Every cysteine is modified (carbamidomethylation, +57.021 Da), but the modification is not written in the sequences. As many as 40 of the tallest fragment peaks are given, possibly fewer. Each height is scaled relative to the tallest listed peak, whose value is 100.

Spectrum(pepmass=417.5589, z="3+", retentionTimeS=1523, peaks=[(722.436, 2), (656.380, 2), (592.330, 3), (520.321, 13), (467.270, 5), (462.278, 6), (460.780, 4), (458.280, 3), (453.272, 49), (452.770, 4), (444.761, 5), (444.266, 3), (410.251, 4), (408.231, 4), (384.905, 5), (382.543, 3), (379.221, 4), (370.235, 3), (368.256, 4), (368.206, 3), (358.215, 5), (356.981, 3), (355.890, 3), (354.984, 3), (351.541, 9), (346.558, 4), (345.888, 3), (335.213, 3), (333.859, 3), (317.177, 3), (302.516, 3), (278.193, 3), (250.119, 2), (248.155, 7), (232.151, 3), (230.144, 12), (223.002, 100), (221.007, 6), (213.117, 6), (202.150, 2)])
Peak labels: 520.321 [y4+]; 370.235 [y6++]; 248.155 [b2+]; 722.436 [y6-NH3+]; 410.251 [y7-NH3++]; 453.272 [y8-H3PO4++]; 230.144 [b2-H2O+]; 317.177 [b3-H3PO4+]; 384.905 [precursor-H3PO4+++]; 656.380 [int(PGR[Label:13C(6)]PLE)]
Call: DK[Label:2H(4)]S[Phospho]PGR[Label:13C(6)]PLER[Label:13C(6)]
Confidence in the match: 75%

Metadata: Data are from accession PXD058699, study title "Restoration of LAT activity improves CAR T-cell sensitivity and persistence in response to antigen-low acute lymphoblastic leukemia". The biological material was derived from Homo sapiens. Sample details: strain: Jurkat (CD22BBz CAR clone) co-incubated with NALM6; material: cells; time: 15 min co-incubation; extract: phosphopeptides (TiO2 and Fe-NTA enrichment); fraction: high pH fraction 11. The peptides result from digestion with trypsin. Mass spectrometer Q Exactive HF-X, fragmentation HCD.